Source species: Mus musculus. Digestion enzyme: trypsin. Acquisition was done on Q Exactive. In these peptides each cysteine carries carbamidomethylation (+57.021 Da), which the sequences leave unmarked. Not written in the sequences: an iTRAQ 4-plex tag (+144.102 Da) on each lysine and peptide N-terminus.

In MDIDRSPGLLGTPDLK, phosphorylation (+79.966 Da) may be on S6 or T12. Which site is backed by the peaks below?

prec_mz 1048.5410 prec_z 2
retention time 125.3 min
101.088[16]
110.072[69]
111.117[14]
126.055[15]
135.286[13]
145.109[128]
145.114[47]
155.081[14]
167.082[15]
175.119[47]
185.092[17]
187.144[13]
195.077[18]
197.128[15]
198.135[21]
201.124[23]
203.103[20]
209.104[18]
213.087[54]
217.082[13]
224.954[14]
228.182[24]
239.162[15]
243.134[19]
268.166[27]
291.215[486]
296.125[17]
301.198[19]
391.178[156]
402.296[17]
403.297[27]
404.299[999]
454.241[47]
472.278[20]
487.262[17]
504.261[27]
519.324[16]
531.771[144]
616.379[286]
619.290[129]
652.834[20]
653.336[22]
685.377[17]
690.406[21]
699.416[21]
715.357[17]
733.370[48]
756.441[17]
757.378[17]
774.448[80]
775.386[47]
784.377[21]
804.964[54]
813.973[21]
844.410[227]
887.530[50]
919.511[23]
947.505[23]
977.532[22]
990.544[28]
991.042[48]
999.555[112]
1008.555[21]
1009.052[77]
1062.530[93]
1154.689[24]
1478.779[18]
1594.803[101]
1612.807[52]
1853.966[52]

The site of modification is S6; the peptide is MDIDRS(+79.97)PGLLGTPDLK. The signal assigned to y6 at 774.448, y7 at 887.530 and y10 at 1154.689 is compatible with S6 and not with T12.

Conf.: very high, 99%
Annotated peaks: intact tag at 145.109, internal PG at 155.081, internal PD-CO at 185.092, internal PD at 213.087, internal PGL at 268.166, y1 at 291.215, b2 at 391.178, y2 at 404.299, b3 at 504.261, y3 at 519.324, y4 at 616.379, b4 at 619.290, y11-NH3²⁺ at 652.834, y11-NH3²⁺+i at 653.336, y12-H3PO4²⁺ at 690.406, y5-H2O at 699.416, y6-H2O at 756.441, b5-H2O at 757.378, y6 at 774.448, b5 at 775.386, b6-H3PO4 at 844.410, y7 at 887.530, prec-H3PO4²⁺ at 999.555, y10 at 1154.689, b14-H3PO4 at 1594.803